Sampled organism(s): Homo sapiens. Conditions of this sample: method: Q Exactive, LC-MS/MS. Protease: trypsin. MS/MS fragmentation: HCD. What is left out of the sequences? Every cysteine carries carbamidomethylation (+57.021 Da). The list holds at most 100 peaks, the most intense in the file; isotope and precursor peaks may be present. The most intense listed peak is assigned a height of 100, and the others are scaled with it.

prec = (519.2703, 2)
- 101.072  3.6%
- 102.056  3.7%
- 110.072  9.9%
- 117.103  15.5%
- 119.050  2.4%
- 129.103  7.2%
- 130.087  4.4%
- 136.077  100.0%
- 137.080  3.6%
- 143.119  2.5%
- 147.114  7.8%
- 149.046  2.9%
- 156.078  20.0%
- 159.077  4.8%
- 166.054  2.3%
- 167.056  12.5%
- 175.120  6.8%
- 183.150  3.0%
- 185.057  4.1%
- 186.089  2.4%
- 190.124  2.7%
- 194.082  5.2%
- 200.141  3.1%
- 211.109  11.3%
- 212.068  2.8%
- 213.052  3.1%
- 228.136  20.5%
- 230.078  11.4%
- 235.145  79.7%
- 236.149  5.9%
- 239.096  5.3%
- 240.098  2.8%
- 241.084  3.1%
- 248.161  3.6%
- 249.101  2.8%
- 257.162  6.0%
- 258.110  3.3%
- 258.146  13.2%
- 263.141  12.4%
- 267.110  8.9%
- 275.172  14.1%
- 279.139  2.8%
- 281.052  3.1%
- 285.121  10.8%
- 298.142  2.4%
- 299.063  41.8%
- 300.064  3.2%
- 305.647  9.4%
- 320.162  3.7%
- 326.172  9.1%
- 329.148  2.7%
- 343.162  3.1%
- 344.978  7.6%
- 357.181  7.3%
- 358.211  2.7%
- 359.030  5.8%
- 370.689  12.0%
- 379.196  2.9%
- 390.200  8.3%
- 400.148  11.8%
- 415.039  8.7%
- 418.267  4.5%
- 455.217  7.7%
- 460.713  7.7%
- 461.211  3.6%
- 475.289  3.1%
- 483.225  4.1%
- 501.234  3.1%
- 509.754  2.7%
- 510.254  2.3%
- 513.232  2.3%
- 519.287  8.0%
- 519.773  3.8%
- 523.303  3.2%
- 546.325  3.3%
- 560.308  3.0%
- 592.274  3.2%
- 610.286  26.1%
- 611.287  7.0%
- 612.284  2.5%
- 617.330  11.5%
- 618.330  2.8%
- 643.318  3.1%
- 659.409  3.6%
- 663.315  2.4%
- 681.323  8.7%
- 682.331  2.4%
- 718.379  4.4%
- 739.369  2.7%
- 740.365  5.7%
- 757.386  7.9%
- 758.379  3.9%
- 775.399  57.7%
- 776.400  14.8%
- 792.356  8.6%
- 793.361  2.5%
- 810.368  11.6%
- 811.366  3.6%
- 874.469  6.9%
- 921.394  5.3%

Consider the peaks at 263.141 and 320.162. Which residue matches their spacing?
With a residue mass of 57.021, glycine (G) matches the gap of 57.021.

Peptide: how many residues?
10 amino acid residues.

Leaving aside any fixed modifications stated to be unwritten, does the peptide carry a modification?
The answer is no.

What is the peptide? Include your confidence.
- YVGTGGIDQK | 0.99

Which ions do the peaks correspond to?
  101.072 Q immonium
  129.103 y1-H2O
  130.087 y1-NH3
  136.077 Y immonium
  137.080 Y immonium M+1
  147.114 y1
  159.077 internal-GT
  228.136 internal-GGI
  235.145 a2
  236.149 a2 M+1
  257.162 y2-H2O
  258.146 y2-NH3
  263.141 b2
  275.172 y2
  320.162 b3
  343.162 internal-GGID
  357.181 internal-IDQ
  379.196 y8-H2O++
  390.200 y3
  560.308 y5
  617.330 y6
  618.330 y6 M+1
  718.379 y7
  757.386 y8-H2O
  758.379 y8-NH3
  775.399 y8
  776.400 y8 M+1
  874.469 y9